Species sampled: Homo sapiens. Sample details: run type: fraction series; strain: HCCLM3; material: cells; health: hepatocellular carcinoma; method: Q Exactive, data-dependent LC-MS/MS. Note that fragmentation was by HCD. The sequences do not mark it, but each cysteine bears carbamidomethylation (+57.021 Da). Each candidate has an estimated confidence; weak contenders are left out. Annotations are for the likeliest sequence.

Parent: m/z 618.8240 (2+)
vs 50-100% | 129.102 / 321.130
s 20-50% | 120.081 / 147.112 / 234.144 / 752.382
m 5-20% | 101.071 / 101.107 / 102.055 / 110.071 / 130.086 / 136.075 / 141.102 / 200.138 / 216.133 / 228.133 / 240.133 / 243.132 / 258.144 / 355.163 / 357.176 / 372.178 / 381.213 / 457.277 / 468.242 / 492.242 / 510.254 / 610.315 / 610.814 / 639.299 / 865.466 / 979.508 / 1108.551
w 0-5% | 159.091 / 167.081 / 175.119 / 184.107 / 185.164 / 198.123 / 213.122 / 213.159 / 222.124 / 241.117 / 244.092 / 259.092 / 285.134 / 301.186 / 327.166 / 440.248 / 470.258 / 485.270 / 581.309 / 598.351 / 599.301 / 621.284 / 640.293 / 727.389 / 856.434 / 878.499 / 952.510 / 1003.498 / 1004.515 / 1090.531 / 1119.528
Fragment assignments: a1 at 101.107, E immonium at 102.055, F immonium at 120.081, y1-H2O at 129.102, y1-NH3 at 130.086, y1 at 147.112, int NI-CO at 200.138, y2-H2O at 216.133, int NI at 228.133, y2 at 234.144, b2-H2O at 240.133, b2-NH3 at 241.117, int LE at 243.132, int EN at 244.092, b2 at 258.144, int EE at 259.092, b3-NH3 at 355.163, int ENI at 357.176, int LEE at 372.178, y3 at 381.213, a4 at 457.277, b4-NH3 at 468.242, int ENIL at 470.258, b4 at 485.270, y4-H2O at 492.242, y4 at 510.254, b5 at 598.351, precursor-NH3²⁺ at 610.315, precursor-NH3²⁺ 13C at 610.814, y5-H2O at 621.284, y5 at 639.299, b6 at 727.389, y6 at 752.382, b7 at 856.434, y7 at 865.466, y8 at 979.508, b8 at 1003.498, b9 at 1090.531, y9 at 1108.551
Suggested sequence: KENILEEFSK
Estimated probability: 99%
Mods: none
Calculated mass: 1235.6398 Da
Mass error: -5.1 ppm
Bonds covered: 9 of 9
Protein: Heterogeneous nuclear ribonucleoprotein R (HNRNPR, O43390)
Location: 259-268
Species: Homo sapiens
Neutral mass: 1235.633 Da
Order not fixed by the main ion series: none